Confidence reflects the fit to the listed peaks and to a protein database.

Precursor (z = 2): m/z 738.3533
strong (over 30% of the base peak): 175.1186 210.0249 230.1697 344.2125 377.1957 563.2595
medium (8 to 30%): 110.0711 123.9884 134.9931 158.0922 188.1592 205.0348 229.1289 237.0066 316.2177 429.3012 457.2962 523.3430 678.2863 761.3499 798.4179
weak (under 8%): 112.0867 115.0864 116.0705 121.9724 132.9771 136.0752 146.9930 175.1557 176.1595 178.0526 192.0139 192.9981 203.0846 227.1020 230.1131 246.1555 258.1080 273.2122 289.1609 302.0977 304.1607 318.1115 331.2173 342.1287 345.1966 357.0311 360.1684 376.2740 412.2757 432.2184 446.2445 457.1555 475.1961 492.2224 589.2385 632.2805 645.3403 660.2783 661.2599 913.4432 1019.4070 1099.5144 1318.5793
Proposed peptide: [TMT6plex]-NIPEDN[Deamidated]ADMAR [secure]
Mods: a TMT 6/10/11-plex tag on the N-terminus and deamidation on N6; Chemical formula: C57[13C]4H99N16[15N]O23S; Monoisotopic mass: 1474.6925 Da; Explained intensity: 59%; Bond coverage: 8 of 10
Peak labels: 344.2125 b1+; 230.1697 whole tag; 563.2595 y5+; 377.1957 y3+; 175.1186 y1+; 429.3012 a2+; 457.2962 b2+; 678.2863 y6+; 316.2177 a1+; 158.0922 y1-NH3+; 229.1289 y2-NH3+; 798.4179 b5+; 913.4432 b6+; 112.0867 Imm-R-NH3; 360.1684 y3-NH3+; 246.1555 y2+; 661.2599 y6-NH3+; 302.0977 internal-DN[Deamidated]A; 1019.4070 y9+; 318.1115 internal-ADM; 342.1287 internal-PED; 1099.5144 b8+; 492.2224 y4+; 227.1020 internal-PE; 457.1555 internal-PEDN[Deamidated]; 475.1961 y4-NH3+; 660.2783 y6-H2O+; 203.0846 internal-MA

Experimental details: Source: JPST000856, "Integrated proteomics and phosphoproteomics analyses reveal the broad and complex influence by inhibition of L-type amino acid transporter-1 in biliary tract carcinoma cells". The sample is from Homo sapiens. Experimental condition: strain: KKU-213; material: biliary tract cancer cells; extract: whole proteome. The proteins were cleaved with trypsin. Measurements were performed with Q Exactive as the instrument.